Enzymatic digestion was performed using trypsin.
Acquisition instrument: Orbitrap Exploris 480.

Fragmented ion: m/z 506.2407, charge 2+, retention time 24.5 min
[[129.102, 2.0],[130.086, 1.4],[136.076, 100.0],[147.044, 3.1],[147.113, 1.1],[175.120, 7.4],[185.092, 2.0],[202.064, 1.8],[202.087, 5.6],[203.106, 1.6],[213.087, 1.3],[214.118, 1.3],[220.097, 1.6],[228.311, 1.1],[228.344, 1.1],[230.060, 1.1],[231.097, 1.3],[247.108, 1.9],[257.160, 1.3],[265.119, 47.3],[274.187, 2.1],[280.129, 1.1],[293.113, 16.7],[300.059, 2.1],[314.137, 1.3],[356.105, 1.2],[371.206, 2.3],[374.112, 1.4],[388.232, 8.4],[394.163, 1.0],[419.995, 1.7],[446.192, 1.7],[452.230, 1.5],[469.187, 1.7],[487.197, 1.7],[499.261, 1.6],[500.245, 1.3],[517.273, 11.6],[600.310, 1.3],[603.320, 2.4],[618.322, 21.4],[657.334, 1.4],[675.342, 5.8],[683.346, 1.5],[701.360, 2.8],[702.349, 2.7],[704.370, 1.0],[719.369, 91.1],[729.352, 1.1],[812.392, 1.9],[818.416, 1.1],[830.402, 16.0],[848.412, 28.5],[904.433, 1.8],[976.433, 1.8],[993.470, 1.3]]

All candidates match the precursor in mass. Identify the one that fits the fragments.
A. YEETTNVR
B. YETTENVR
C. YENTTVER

Choose B, YETTENVR. Per candidate, the matched b and y ions number 6 for A, 9 for B and 4 for C.

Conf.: 99%
Peak assignments: {"136.076": "Y immonium", "719.369": "y6+", "265.119": "a2+", "848.412": "y7+", "618.322": "y5+", "293.113": "b2+", "830.402": "y7-H2O+", "517.273": "y4+", "388.232": "y3+", "175.120": "y1+", "701.360": "y6-H2O+", "702.349": "y6-NH3+", "371.206": "y3-NH3+", "274.187": "y2+", "446.192": "internal TTEN", "499.261": "y4-H2O+", "214.118": "internal NV", "600.310": "y5-H2O+", "213.087": "internal ET-H2O", "231.097": "internal ET", "500.245": "y4-NH3+", "257.160": "y2-NH3+", "394.163": "b3+"}